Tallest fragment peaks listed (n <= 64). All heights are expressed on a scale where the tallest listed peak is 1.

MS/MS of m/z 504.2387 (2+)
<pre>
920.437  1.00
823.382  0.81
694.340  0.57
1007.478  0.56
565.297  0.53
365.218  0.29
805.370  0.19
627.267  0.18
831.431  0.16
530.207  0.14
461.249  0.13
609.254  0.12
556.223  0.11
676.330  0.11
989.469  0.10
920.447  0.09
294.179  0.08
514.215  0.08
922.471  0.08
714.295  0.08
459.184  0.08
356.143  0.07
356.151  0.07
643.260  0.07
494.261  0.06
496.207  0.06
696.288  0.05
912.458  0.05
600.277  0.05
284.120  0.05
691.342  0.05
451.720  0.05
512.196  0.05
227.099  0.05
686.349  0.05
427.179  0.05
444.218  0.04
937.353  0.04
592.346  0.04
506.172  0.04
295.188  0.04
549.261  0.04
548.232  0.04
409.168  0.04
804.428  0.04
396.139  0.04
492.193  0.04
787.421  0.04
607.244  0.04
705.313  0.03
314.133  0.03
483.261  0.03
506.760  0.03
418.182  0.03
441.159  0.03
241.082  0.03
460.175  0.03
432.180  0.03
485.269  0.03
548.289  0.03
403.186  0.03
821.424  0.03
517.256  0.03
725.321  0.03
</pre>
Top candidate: SPEEAEAFK (confidence 0.99)
Mods: none
Bond coverage: 7 of 8
Source protein: Methylcrotonyl-CoA carboxylase carboxyl transferase subunit (CCNA_02252, A0A0H3CBL1)
Protein positions: 465-473
Species: Caulobacter vibrioides
Precursor neutral mass: 1006.463 Da
Peak assignments:
- 294.18: y2 +FK
- 365.22: y3 +A
- 494.26: y4 +E
- 565.30: y5 +A
- 694.34: y6 +E
- 823.38: y7 +E
- 920.44: y8 +P
- 314.13: b3 +SPE
- 514.22: b5 +EA
- 643.26: b6 +E
- 714.30: b7 +A
- 676.33: y6-H2O
- 805.37: y7-H2O
- 403.19: y7-H2O++
- 451.72: y8-H2O++
- 496.21: b5-H2O
- 696.29: b7-H2O
- 356.14: int PEE
- 427.18: int PEEA
- 556.22: int PEEAE

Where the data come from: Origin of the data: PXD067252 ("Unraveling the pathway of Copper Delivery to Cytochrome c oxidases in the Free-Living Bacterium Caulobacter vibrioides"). Organism of origin: Caulobacter vibrioides NA1000. The sample: strain: NA1000; material: whole cells. Digestion protease: trypsin. Instrument | timsTOF Pro.